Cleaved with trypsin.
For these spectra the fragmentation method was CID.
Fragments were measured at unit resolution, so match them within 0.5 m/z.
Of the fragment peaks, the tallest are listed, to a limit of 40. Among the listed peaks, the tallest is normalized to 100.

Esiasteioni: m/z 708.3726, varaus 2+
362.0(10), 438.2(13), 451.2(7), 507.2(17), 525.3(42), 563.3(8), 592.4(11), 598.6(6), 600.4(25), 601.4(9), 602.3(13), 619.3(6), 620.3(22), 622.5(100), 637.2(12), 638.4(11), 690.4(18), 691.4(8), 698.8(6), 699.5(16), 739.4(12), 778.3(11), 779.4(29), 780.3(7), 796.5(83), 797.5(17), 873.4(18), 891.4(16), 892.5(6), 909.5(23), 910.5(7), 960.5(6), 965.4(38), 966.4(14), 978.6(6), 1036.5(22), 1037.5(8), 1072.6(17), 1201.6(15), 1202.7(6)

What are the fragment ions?
438.2	y3
507.2	b4
525.3	y4
592.4	a5 or y10-H2O++
602.3	b5-H2O
620.3	b5
638.4	y5
699.5	prec-H2O++
739.4	y6
778.3	b7
779.4	y7-NH3
780.3	y7-NH3 13C
796.5	y7
797.5	y7 13C
873.4	b8-H2O
891.4	b8
909.5	y8
910.5	y8 13C
960.5	b9-H2O
978.6	b9
1072.6	y9
1201.6	y10
1202.7	y10 13C

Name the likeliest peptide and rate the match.
ITEYLGTISYQK
Match confidence: 99%

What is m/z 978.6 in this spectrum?
The signal at m/z 978.6 corresponds to b9, namely the first 9 residues (ITEYLGTIS), charge 1+.

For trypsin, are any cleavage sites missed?
No missed cleavages.